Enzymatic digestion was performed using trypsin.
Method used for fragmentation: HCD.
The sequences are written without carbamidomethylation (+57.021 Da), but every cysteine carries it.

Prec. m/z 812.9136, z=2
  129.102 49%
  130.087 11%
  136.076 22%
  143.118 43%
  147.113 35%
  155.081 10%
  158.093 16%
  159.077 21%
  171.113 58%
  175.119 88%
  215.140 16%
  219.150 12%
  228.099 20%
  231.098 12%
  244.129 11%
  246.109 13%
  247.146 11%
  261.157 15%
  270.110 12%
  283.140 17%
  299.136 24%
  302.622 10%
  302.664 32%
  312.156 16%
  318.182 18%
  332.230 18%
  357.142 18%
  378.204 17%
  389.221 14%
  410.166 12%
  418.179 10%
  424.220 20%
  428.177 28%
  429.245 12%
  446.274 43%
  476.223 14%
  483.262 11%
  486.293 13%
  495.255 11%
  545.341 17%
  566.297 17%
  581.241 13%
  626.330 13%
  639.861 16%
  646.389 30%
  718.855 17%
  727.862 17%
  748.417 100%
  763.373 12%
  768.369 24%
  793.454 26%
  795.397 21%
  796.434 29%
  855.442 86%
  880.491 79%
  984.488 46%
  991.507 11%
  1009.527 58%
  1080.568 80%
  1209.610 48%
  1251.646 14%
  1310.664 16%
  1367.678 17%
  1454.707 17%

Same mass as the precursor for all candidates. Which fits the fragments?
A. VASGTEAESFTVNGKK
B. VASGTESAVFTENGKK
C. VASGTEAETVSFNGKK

The answer is VASGTEAESFTVNGKK, option A. b and y ions matched in the spectrum: 16 for A, 11 for B and 13 for C.

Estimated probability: 0.99
Identified fragments: 1080.568 = y10 | 880.491 = y8 | 1009.527 = y9 | 171.113 = b2 | 129.102 = y1-H2O | 1209.610 = y11 | 446.274 = y4 | 143.118 = a2 | 147.113 = y1 | 646.389 = y6 | 793.454 = y7 | 159.077 = AS internal | 228.099 = SGT-H2O internal | 332.230 = y3 | 545.341 = y5 | 1454.707 = y14 | 727.862 = y14++ | 718.855 = y14-H2O++ | 1367.678 = y13 | 1310.664 = y12 | 246.109 = SGT internal | 429.245 = y4-NH3 | 231.098 = TE internal | 763.373 = y15++ | 130.087 = y1-NH3 | 991.507 = y9-H2O